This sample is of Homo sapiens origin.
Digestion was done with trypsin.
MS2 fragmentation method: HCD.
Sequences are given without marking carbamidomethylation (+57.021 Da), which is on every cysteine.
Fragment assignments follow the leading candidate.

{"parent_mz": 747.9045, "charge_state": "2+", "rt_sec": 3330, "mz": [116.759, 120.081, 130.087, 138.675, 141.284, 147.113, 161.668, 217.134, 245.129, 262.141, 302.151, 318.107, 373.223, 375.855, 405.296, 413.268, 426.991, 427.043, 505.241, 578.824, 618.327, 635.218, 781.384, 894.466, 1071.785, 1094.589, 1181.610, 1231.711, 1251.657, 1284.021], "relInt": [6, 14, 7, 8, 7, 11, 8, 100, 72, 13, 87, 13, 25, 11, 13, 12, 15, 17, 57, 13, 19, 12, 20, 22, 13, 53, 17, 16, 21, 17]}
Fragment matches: 147.113 -> y1 +K, 262.141 -> y2 +D, 505.241 -> y4 +GW, 618.327 -> y5 +I, 781.384 -> y6 +Y, 894.466 -> y7 +L, 1094.589 -> y9 +SL, 245.129 -> b2 +PF, 302.151 -> b3 +G, 130.087 -> y1-NH3, 217.134 -> a2, 120.081 -> imm F
Possible peptides:
1. PFGVSLLYIGWDK (0.99)
PTMs: none
Chemical formula: C74H107N15O18
Calculated mass: 1493.7919 Da
Mass error: +1.7 ppm
Share of listed intensity explained: 66%
Bonds covered: 9 of 12
Protein: Proteasome subunit alpha type-4 (PSMA4, P25789)
Taxon: Homo sapiens
Precursor neutral mass: 1493.794 Da
Order not fixed by the main ion series: P1-F2, S5-L6, G10-W11